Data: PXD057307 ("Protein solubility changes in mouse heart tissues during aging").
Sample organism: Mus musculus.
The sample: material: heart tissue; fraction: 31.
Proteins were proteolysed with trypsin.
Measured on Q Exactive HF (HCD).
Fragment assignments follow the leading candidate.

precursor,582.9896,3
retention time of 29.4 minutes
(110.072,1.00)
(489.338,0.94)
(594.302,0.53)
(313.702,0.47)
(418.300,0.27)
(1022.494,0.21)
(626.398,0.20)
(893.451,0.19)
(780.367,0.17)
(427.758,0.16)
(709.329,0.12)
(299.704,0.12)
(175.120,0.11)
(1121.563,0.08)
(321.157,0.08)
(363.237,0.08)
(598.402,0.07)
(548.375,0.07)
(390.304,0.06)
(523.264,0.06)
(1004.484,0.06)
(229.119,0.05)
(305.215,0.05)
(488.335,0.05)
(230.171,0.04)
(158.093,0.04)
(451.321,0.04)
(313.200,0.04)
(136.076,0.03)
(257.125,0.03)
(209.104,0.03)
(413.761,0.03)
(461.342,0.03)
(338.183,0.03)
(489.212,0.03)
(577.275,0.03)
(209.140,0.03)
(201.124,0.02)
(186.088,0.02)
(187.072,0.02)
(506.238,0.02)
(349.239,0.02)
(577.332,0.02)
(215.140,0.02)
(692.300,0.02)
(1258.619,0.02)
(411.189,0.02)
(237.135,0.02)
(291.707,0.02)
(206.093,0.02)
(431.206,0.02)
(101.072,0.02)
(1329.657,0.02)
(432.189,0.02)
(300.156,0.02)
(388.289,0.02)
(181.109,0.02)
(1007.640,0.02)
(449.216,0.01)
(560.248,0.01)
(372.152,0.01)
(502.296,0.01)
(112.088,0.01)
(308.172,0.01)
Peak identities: imm(H) 110.072 | b2+ 489.338 | y5+ 594.302 | b3++ 313.702 | b1+ 418.300 | y9+ 1022.494 | b3+ 626.398 | y8+ 893.451 | y7+ 780.367 | b5++ 427.758 | y6+ 709.329 | y1+ 175.120 | y10+ 1121.563 | y2-NH3+ 321.157 | b4++ 363.237 | a3+ 598.402 | a1+ 390.304 | y4+ 523.264 | y9-H2O+ 1004.484 | int(VE) 229.119 | cleaved tag 305.215 | y1-NH3+ 158.093 | imm(Y) 136.076 | int(AGQ) 257.125 | int(AH) 209.104 | a2+ 461.342 | y2+ 338.183 | y5-NH3+ 577.275 | int(HV-CO) 209.140 | int(VE-CO) 201.124 | int(GQ) 186.088 | int(AD) 187.072 | y4-NH3+ 506.238 | b8++ 577.332 | y6-NH3+ 692.300 | y11+ 1258.619 | int(HV) 237.135 | imm(Q) 101.072 | y12+ 1329.657 | int(LAD) 300.156 | int(AH-CO) 181.109 | y3-NH3+ 449.216 | int(DAGQ) 372.152 | imm(R-NH3) 112.088 | int(AHV) 308.172
Possible peptides: {"[TMTpro]-IAHVELADAGQYR": 0.99}
Modifications: a TMTpro tag on the N-terminus
Formula: C71[13C]7H124N20[15N]2O23
Cleavages seen: 11 of 12
Organism: Mus musculus
Measured neutral mass: 1745.947 Da
Residues the ladder does not order: G10-Q11